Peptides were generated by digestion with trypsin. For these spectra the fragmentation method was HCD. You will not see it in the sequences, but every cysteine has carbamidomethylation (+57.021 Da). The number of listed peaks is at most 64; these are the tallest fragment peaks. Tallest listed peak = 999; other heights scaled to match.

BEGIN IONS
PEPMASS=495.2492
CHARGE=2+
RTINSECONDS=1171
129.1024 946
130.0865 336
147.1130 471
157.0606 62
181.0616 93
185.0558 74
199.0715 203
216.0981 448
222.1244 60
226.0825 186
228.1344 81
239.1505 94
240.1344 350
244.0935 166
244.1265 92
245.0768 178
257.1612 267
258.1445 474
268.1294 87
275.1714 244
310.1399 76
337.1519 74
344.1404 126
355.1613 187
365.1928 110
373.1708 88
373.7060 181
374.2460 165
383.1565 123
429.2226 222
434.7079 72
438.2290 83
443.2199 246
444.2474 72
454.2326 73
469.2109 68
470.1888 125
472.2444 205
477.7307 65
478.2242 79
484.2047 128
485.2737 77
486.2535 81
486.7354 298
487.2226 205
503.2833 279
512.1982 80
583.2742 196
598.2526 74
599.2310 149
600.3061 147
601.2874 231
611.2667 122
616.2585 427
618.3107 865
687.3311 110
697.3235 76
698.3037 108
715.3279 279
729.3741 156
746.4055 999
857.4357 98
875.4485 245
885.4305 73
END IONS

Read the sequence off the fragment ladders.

The precursor at m/z 495.2492 with charge 2+ has a neutral mass of 988.484 Da.

y series, read from the C-terminus, beginning at water plus a proton (19.018):
y1 147.1130: +128.0952 = K
y2 275.1714: +128.0584 = Q
y4 503.2833: +228.1119 = possibly D + L/I, or E + V, or M + P (order not shown)
y5 618.3107: +115.0274 = D
y6 746.4055: +128.0948 = K
y7 875.4485: +129.0430 = E
MH+ - last y ion: 114.04 = N

b ions, from the N-terminus, starting at a proton (1.007):
b2 244.0935: +243.0862 = possibly D + Q, or E + N, or G + W (order not shown)
b ion 616.2585: +372.1650 = a gap consistent with W + W
b ion 715.3279: +99.0694 = V
Step from the last b ion to MH+ less water: 256.15 = possibly K + Q (order not shown)

Joining the ladders at b 616.2585 and y 503.2833: 129.04 = E

Matched peptide: NEKDEVQK. Calculated mass: 988.483 Da.

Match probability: 0.99
Labelled peaks: 746.4055 is y6; 129.1024 is y1-H2O; 618.3107 is y5; 258.1445 is y2-NH3; 147.1130 is y1; 216.0981 is a2; 616.2585 is b5; 130.0865 is y1-NH3; 486.7354 is prec-NH3++; 503.2833 is y4; 715.3279 is b6; 257.1612 is y2-H2O; 875.4485 is y7; 275.1714 is y2; 601.2874 is y5-NH3; 429.2226 is y7-H2O++; 472.2444 is internal KDEV; 355.1613 is b3-NH3; 226.0825 is b2-H2O; 373.7060 is y6++; 245.0768 is internal DE; 244.0935 is b2; 729.3741 is y6-NH3; 599.2310 is b5-NH3; 600.3061 is y5-H2O; 470.1888 is b4-NH3; 365.1928 is y6-NH3++; 687.3311 is a6; 698.3037 is b6-NH3; 857.4357 is y7-H2O; 373.1708 is internal EKD; 438.2290 is y7++; 228.1344 is internal VQ; 486.2535 is y4-NH3; 485.2737 is y4-H2O; 697.3235 is b6-H2O; 598.2526 is b5-H2O